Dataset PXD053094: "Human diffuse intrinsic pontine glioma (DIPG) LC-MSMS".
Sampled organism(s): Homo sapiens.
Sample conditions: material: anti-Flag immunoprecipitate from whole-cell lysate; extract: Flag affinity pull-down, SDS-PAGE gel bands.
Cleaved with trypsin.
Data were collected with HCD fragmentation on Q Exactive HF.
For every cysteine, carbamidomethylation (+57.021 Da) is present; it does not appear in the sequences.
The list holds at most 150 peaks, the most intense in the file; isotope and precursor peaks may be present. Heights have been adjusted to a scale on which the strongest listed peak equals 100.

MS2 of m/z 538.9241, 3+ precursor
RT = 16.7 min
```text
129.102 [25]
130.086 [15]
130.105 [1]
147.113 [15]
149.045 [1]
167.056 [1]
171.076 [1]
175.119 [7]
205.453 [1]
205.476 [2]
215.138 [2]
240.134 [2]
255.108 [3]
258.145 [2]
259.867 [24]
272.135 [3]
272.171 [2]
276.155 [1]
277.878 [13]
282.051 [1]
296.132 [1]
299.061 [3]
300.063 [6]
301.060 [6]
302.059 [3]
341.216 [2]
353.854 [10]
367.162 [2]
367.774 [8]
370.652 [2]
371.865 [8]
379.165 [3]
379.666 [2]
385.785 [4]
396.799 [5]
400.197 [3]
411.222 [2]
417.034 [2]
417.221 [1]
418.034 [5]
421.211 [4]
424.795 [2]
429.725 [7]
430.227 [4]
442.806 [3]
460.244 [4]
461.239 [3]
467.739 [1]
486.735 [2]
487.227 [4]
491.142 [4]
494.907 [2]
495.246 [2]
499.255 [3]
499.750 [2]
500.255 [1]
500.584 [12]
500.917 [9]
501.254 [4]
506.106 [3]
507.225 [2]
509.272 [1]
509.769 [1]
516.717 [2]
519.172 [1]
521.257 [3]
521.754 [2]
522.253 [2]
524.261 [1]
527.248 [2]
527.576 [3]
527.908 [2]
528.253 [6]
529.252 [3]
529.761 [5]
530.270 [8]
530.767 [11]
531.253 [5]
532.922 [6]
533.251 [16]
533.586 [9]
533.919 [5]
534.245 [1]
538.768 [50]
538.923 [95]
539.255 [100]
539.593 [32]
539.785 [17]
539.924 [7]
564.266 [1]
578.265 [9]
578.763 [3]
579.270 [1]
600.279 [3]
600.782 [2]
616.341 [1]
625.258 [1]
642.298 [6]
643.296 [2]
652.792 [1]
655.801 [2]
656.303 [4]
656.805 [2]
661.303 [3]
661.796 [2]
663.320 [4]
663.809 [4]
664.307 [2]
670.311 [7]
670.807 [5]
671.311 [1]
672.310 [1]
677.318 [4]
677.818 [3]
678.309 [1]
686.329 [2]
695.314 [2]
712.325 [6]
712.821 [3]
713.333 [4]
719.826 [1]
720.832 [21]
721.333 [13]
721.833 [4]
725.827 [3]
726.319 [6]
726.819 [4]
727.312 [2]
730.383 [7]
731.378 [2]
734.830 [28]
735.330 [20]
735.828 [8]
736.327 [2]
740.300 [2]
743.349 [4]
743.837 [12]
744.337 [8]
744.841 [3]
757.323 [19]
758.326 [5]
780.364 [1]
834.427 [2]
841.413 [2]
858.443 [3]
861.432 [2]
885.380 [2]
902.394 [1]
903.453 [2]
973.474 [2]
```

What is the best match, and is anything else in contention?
{"DRQQNDQNRPSEK": 0.99}

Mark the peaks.
129.102 (y_1-H2O), 130.086 (y_1-NH3), 130.105 (y_1-H2O+i), 147.113 (y_1), 255.108 (b_2-NH3), 258.145 (y_2-H2O), 272.135 (b_2), 276.155 (y_2), 370.652 (b_6-NH3²⁺), 379.165 (b_6²⁺), 379.666 (b_6²⁺+i), 400.197 (b_3), 421.211 (y_7-NH3²⁺), 429.725 (y_7²⁺), 430.227 (y_7²⁺+i), 460.244 (y_4), 500.255 (a_4), 500.584 (y_12³⁺), 500.917 (y_12³⁺+i), 501.254 (y_12³⁺+2i), 528.253 (b_4), 529.252 (b_4+i), 532.922 (prec-H2O³⁺), 533.251 (prec-NH3³⁺), 533.586 (prec-NH3³⁺+i), 533.919 (prec-NH3³⁺+2i), 538.923 (prec³⁺), 539.255 (prec³⁺+i), 539.593 (prec³⁺+2i), 539.924 (prec³⁺+3i), 578.265 (b_9²⁺), 578.763 (b_9²⁺+i), 579.270 (b_9²⁺+2i), 616.341 (y_5), 642.298 (b_5), 643.296 (b_5+i), 661.303 (b_11-H2O²⁺), 661.796 (b_11-NH3²⁺), 663.320 (y_11-H2O²⁺), 663.809 (y_11-NH3²⁺), 664.307 (y_11-NH3²⁺+i), 670.311 (b_11²⁺), 670.807 (b_11²⁺+i), 671.311 (b_11²⁺+2i), 672.310 (y_11²⁺), 725.827 (b_12-H2O²⁺), 726.319 (b_12-NH3²⁺), 726.819 (b_12-NH3²⁺+i), 730.383 (y_6), 734.830 (b_12²⁺), 735.330 (b_12²⁺+i), 735.828 (b_12²⁺+2i), 736.327 (b_12²⁺+3i), 740.300 (b_6-NH3), 757.323 (b_6), 758.326 (b_6+i), 841.413 (y_7-NH3), 858.443 (y_7), 885.380 (b_7), 973.474 (y_8)